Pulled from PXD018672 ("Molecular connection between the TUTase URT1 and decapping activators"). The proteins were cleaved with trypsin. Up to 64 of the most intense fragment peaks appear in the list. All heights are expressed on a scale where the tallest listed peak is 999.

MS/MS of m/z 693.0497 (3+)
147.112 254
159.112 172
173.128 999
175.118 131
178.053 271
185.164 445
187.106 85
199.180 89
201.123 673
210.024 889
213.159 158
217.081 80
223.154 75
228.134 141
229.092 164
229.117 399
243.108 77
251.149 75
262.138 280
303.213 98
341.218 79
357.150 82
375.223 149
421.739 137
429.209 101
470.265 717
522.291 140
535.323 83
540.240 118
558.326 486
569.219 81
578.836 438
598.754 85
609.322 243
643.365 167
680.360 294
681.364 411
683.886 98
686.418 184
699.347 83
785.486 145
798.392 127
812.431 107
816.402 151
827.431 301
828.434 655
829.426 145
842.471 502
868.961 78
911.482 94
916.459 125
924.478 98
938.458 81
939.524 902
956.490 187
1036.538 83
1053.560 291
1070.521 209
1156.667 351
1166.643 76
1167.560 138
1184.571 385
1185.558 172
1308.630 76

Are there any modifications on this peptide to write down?
The answer is no.

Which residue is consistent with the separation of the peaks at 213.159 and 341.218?
Between the peaks lies a gap of 128.059, matching glutamine (Q), for which the residue mass is 128.059.

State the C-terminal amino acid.
Arginine, i.e. R.

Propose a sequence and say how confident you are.
VLQNDIDLLNPPAELEKR, probability 99%

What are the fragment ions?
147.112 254 ?
159.112 172 ?
173.128 999 ?
175.118 131 y1
178.053 271 ?
185.164 445 a2
187.106 85 ?
199.180 89 ?
201.123 673 ?
210.024 889 ?
213.159 158 b2
217.081 80 ?
223.154 75 ?
228.134 141 ?
229.092 164 ?
229.117 399 ?
243.108 77 ?
251.149 75 ?
262.138 280 ?
303.213 98 y2
341.218 79 b3
357.150 82 ?
375.223 149 ?
421.739 137 y7++
429.209 101 ?
470.265 717 y8++
522.291 140 ?
535.323 83 ?
540.240 118 ?
558.326 486 ?
569.219 81 ?
578.836 438 ?
598.754 85 ?
609.322 243 ?
643.365 167 ?
680.360 294 ?
681.364 411 ?
683.886 98 ?
686.418 184 ?
699.347 83 ?
785.486 145 ?
798.392 127 b7
812.431 107 ?
816.402 151 ?
827.431 301 ?
828.434 655 ?
829.426 145 ?
842.471 502 y7
868.961 78 y15++
911.482 94 b8
916.459 125 ?
924.478 98 y16-NH3++
938.458 81 ?
939.524 902 y8
956.490 187 ?
1036.538 83 y9-NH3
1053.560 291 y9
1070.521 209 ?
1156.667 351 ?
1166.643 76 y10
1167.560 138 ?
1184.571 385 ?
1185.558 172 ?
1308.630 76 ?

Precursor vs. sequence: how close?
Taking 693.0478 as the calculated m/z, the error equals +2.8 ppm.